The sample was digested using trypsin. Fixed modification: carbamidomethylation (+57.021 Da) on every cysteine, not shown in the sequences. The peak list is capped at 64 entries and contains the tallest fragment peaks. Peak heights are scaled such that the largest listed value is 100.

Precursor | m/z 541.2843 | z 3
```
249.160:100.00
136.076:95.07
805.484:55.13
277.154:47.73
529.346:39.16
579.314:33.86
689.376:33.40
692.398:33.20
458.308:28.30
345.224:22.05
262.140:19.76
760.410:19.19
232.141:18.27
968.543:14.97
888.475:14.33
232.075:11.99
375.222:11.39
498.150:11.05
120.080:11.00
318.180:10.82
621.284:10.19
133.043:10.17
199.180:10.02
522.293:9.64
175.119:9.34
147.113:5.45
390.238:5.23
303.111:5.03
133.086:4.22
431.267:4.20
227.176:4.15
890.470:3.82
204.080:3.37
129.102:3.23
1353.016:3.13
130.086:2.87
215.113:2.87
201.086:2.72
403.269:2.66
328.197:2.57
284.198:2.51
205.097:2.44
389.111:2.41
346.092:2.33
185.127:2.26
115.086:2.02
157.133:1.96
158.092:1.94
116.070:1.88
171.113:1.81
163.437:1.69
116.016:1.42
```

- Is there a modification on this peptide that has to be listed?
  No.

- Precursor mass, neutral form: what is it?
  The calculation (m/z − 1.00728) × 3 returns 1620.831 Da.

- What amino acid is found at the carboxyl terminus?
  Arginine (R).

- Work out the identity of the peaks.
  175.119,y1 +R
232.141,y2 +G
345.224,y3 +L
458.308,y4 +L
529.346,y5 +A
689.376,y6 +C
760.410,y7 +A
888.475,y9 +GA
277.154,b2 +YL
621.284,b6
158.092,y1-NH3
215.113,y2-NH3
328.197,y3-NH3
249.160,a2
157.133,int. AL-CO
171.113,int. LG
185.127,int. AL
199.180,int. LL-CO
201.086,int. AE
204.080,int. AC-CO
227.176,int. LL
232.075,int. AC
284.198,int. LLG
303.111,int. AAC
133.043,imm(C(cam))
136.076,imm(Y)

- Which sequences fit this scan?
  - YLGSAELGAACALLGR, near certain

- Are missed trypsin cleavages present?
  No missed cleavages.

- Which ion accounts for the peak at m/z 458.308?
  What appears at m/z 458.308 is y4, namely the last 4 residues (LLGR), charge 1+.

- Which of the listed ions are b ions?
  b2 and b6.